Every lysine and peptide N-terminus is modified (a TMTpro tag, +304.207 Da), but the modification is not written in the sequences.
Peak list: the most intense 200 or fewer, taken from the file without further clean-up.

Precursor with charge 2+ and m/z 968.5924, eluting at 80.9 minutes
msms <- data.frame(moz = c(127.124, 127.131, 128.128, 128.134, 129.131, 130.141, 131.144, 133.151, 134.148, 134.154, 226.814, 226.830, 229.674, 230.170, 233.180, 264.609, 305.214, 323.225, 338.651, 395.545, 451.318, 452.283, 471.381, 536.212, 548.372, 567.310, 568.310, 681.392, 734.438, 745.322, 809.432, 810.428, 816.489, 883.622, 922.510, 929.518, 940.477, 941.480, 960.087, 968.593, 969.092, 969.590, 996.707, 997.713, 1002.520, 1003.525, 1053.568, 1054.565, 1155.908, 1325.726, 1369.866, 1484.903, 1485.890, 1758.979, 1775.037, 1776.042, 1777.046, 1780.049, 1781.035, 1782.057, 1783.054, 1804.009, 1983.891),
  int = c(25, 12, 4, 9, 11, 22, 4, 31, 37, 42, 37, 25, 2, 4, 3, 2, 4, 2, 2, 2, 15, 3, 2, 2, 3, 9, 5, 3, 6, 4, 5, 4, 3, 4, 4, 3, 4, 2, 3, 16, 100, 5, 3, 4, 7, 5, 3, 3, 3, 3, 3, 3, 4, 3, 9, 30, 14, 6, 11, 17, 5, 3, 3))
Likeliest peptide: FDLEMLKK - 0.99
Calculated monoisotopic mass: 1935.1685 Da
Precursor mass error: +0.9 ppm
Share of listed intensity explained: 46%
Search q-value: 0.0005
Residues the ladder does not order: L3-E4
Fragment matches: 127.12 reporter ion, 127.13 reporter ion, 128.13 reporter ion, 128.13 reporter ion, 129.13 reporter ion, 130.14 reporter ion, 131.14 reporter ion, 133.15 reporter ion, 134.15 reporter ion, 134.15 reporter ion, 305.21 intact tag, 451.32 y1, 452.28 b1, 567.31 b2, 568.31 b2 M+1, 809.43 b4, 883.62 y2, 940.48 b5, 941.48 b5 M+1, 960.09 precursor-NH3++, 968.59 precursor++, 996.71 y3, 997.71 y3 M+1, 1053.57 b6, 1054.57 b6 M+1, 1369.87 y6, 1484.90 y7

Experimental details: The digesting enzyme was trypsin. Instrument used: Orbitrap Fusion Lumos.